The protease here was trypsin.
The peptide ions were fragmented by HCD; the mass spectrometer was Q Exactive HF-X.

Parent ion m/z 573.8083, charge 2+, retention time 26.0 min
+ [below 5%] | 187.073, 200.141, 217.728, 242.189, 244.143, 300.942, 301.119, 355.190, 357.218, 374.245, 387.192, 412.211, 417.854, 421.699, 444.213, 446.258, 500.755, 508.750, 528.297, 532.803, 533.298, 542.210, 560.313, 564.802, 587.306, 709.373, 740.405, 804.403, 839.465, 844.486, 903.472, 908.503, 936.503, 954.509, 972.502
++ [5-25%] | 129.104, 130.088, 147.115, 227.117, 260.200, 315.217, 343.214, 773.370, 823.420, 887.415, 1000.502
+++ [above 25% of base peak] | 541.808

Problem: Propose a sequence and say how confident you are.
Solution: SRVPM[+15.9949]GENLK, probability 0.99

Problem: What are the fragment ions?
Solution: 129.10 (y1-H2O), 130.09 (y1-NH3), 147.12 (y1), 227.12 (b2-NH3), 242.19 (y2-H2O), 244.14 (b2), 260.20 (y2), 301.12 (internal-GEN), 315.22 (a3), 343.21 (b3), 357.22 (y3-NH3), 374.25 (y3), 387.19 (b7++), 444.21 (b8++), 500.76 (b9++), 541.81 (parent-CH4SO++), 560.31 (y5), 564.80 (parent-H2O++), 587.31 (b5), 709.37 (b7-CH4SO), 740.41 (y7-CH4SO), 773.37 (b7), 804.40 (y7), 823.42 (b8-CH4SO), 887.42 (b8), 903.47 (y8), 936.50 (b9-CH4SO), 972.50 (a9), 1000.50 (b9)

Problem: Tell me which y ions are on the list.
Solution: y1, y2, y3, y5, y7 and y8.

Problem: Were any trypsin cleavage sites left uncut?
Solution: Count: 1. Location: after R2.

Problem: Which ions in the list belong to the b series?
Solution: b2, b3, b5, b7, b8 and b9.